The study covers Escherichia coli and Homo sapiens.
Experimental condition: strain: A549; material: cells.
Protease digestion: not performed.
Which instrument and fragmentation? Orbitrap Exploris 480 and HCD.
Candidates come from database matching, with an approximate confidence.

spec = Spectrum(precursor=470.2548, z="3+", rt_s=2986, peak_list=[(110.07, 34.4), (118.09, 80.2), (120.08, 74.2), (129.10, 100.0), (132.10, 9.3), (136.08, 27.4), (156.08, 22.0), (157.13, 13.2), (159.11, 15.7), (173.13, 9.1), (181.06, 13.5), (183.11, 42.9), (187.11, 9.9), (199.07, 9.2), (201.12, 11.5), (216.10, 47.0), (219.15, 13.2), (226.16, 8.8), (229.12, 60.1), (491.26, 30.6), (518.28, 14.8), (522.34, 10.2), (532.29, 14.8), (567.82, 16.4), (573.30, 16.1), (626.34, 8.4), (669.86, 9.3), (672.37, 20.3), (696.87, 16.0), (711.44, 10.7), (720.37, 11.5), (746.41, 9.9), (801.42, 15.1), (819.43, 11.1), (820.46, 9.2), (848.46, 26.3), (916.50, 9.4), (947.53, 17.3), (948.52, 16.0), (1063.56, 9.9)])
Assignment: SQKFPKAEFVEV
Match confidence: 90%
Runners-up: none
Share of listed intensity explained: 41% | Bond coverage: 5 of 11 | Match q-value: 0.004 | Observed mass: 1407.743 Da | Residues whose order the peaks leave open: S1-Q2, K3-F4, P5-E8, V10-E11
Peak identities: y1 at 118.09 | immonium F at 120.08 | y2-H2O at 229.12 | b2 at 216.10 | b4 at 491.26 | int PKAEFV at 672.37 | b10-NH3^2 at 573.30 | b9^2 at 532.29 | b9 at 1063.56 | b8 at 916.50 | b2-NH3 at 199.07